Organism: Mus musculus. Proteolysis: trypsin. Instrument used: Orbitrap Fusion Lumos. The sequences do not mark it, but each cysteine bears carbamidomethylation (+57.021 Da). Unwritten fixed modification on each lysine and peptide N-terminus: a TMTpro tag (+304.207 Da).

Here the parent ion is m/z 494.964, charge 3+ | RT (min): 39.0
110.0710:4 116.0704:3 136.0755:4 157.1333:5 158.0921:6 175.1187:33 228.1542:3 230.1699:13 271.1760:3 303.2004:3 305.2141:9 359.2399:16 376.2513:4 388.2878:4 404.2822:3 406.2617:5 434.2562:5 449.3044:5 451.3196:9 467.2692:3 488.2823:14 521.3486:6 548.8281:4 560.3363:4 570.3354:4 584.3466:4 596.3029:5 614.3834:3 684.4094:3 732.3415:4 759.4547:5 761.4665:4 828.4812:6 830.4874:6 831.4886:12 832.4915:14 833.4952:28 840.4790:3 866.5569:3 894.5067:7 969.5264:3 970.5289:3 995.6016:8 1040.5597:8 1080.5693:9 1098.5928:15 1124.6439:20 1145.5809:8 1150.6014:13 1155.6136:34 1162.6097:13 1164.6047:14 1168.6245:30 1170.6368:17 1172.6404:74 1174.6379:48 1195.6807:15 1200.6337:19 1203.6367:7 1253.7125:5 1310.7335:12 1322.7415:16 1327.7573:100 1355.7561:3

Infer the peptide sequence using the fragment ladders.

For the precursor at m/z 494.964 in charge state 3+, the neutral mass is 1481.870 Da.

The y series goes from the C-terminus, and its starting value is water plus a proton (19.018):
y1 175.1187: +156.1009 = R
y3 359.2399: +184.1212 = perhaps A + L/I (order unknown)
y4 488.2823: +129.0424 = E
The gap from the last y ion to the whole peptide (MH+) is 994.60, which corresponds to residues not identified by this step

b ions in order from the N-terminus, measured from a proton (1.007):
b1 434.2562: +433.2489 = E with the terminal +304.21
b2 866.5569: +432.3007 = K(+304.21)
b3 995.6016: +129.0447 = E
b4 1124.6439: +129.0423 = E
b5 1195.6807: +71.0368 = A
From the last b ion to the whole peptide (MH+ - H2O): 269.19 = perhaps L/I + R (order unknown)

b 1195.6807 plus y 175.1187 differs from the neutral mass plus two protons by 113.09 = L/I

Answer: the peptide is EKEEAIR, with calculated mass 1481.870 Da. Note that the steps do not separate L from I.

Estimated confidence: secure, 99%
Matched peaks:
y1-NH3	158.0921
y1	175.1187
y2-NH3	271.1760
intact tag	305.2141
y3	359.2399
a1	406.2617
b1	434.2562
y4	488.2823
b2	866.5569
b3	995.6016
b4	1124.6439
b5	1195.6807